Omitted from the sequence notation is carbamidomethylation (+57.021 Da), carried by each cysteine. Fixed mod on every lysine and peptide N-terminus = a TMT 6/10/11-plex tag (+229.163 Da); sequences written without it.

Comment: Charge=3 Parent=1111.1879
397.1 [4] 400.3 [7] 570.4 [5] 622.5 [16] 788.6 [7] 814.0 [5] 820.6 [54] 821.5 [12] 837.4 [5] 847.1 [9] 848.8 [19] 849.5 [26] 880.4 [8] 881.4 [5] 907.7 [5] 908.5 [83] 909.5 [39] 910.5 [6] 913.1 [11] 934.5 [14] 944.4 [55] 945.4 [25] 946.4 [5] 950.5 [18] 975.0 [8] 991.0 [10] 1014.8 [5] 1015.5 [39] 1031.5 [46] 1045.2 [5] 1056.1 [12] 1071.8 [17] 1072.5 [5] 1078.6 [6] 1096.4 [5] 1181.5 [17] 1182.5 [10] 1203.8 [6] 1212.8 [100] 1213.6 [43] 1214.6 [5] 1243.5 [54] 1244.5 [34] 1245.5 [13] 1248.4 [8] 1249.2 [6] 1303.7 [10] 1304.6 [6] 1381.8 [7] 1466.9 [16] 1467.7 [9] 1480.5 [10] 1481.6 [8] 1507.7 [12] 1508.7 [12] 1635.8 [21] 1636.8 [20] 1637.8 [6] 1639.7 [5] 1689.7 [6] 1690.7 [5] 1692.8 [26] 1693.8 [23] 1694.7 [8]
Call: GLP[Oxidation]GPP[Oxidation]GAP[Oxidation]GPQGFQGPP[Oxidation]GEP[Oxidation]GEP[Oxidation]GGSGPM[Oxidation]GPR - 0.40
Fragment annotation: 1212.8 y25++, 908.5 b8, 944.4 y10, 1243.5 y13, 820.6 y17++, 909.5 b8 iso1, 1244.5 y13 iso1, 1692.8 b16, 945.4 y10 iso1, 1693.8 b16 iso1, 1635.8 b15, 1636.8 b15 iso1, 848.8 y18++, 622.5 y13++, 1466.9 y31++, 1507.7 b14, 1508.7 b14 iso1, 913.1 y19++, 1303.7 b12, 847.1 b16++, 880.4 a8, 1248.4 y26++, 400.3 b2, 1381.8 y29++, 1078.6 b10, 1304.6 b12 iso1, 1045.2 b20++, 1639.7 y17, 570.4 b4, 837.4 b7, 1014.8 y21++

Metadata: The sample is from Mus musculus. The peptides result from digestion with trypsin. Spectra were acquired by CID fragmentation; the instrument was Orbitrap Fusion Lumos. Expect fragment mass errors of up to 0.5 m/z.